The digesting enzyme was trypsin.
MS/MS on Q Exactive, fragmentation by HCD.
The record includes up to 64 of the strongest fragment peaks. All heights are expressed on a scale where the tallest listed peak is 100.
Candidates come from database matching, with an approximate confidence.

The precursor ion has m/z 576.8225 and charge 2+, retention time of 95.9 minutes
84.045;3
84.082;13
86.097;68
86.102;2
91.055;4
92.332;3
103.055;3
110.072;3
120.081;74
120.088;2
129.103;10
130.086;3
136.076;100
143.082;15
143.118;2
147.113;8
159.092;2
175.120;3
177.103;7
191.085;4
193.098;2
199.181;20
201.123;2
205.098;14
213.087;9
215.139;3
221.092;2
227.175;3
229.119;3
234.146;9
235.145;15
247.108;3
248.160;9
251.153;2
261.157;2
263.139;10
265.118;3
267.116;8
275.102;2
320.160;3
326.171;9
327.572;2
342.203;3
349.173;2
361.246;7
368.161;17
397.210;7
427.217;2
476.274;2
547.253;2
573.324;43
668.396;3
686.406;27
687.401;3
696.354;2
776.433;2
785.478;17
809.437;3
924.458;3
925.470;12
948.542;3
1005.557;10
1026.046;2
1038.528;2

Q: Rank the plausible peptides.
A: FGYVLPDITK (near certain, 99%)

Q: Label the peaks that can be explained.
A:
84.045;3 unassigned
84.082;13 immonium K-NH3
86.097;68 immonium L/I
86.102;2 unassigned
91.055;4 unassigned
92.332;3 unassigned
103.055;3 unassigned
110.072;3 unassigned
120.081;74 immonium F
120.088;2 unassigned
129.103;10 y1-H2O
130.086;3 y1-NH3
136.076;100 immonium Y
143.082;15 unassigned
143.118;2 unassigned
147.113;8 y1
159.092;2 unassigned
175.120;3 unassigned
177.103;7 a2
191.085;4 unassigned
193.098;2 internal GY-CO
199.181;20 unassigned
201.123;2 internal DI-CO
205.098;14 b2
213.087;9 internal PD
215.139;3 internal IT
221.092;2 internal GY
227.175;3 unassigned
229.119;3 internal DI
234.146;9 unassigned
235.145;15 internal YV-CO
247.108;3 unassigned
248.160;9 y2
251.153;2 unassigned
261.157;2 unassigned
263.139;10 internal YV
265.118;3 unassigned
267.116;8 unassigned
275.102;2 unassigned
320.160;3 internal GYV
326.171;9 internal LPD
327.572;2 unassigned
342.203;3 unassigned
349.173;2 unassigned
361.246;7 y3
368.161;17 b3
397.210;7 unassigned
427.217;2 internal PDIT
476.274;2 y4
547.253;2 unassigned
573.324;43 y5
668.396;3 y6-H2O
686.406;27 y6
687.401;3 unassigned
696.354;2 unassigned
776.433;2 unassigned
785.478;17 y7
809.437;3 unassigned
924.458;3 unassigned
925.470;12 unassigned
948.542;3 y8
1005.557;10 y9
1026.046;2 unassigned
1038.528;2 unassigned

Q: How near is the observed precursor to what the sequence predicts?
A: The theoretical value, m/z 576.8186, yields a relative error of +6.7 ppm.

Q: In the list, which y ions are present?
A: y1, y2, y3, y4, y5, y6, y7, y8 and y9.

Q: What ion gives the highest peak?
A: You are looking at immonium Y at m/z 136.076, which corresponds to the immonium ion of tyrosine.